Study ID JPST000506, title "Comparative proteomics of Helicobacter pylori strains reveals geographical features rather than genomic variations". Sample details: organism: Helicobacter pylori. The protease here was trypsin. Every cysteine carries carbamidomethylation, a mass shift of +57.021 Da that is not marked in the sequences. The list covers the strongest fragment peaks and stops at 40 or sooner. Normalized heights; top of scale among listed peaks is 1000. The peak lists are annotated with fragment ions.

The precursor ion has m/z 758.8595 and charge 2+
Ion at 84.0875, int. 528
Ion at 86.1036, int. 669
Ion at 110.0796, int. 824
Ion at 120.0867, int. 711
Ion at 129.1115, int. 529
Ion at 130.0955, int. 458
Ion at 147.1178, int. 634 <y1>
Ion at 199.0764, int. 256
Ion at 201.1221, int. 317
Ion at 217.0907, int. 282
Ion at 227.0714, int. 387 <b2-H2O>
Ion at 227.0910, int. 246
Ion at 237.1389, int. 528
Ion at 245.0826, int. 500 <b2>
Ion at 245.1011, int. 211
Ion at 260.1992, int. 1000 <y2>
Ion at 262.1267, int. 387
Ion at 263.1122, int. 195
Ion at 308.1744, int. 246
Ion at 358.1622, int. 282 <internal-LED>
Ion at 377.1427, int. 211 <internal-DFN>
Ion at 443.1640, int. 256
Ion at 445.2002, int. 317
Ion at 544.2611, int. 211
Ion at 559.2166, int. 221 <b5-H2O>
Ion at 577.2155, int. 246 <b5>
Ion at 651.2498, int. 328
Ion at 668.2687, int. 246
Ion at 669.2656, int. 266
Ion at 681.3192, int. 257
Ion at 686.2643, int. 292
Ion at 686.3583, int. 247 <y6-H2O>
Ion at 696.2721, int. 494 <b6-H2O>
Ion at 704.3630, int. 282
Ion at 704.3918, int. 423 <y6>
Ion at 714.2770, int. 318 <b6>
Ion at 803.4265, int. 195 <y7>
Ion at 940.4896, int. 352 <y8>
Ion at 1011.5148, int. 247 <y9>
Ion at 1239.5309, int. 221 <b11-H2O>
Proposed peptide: EDFNAHVSLEDLK (prob. 99%)
Mods: none; Formula: C66H101N17O24; Explained intensity: 40%; Bond coverage: 7 of 12; From protein: Protein translocase subunit SecA (secA, O25475); Residues: 674-686; Measured neutral mass: 1515.704 Da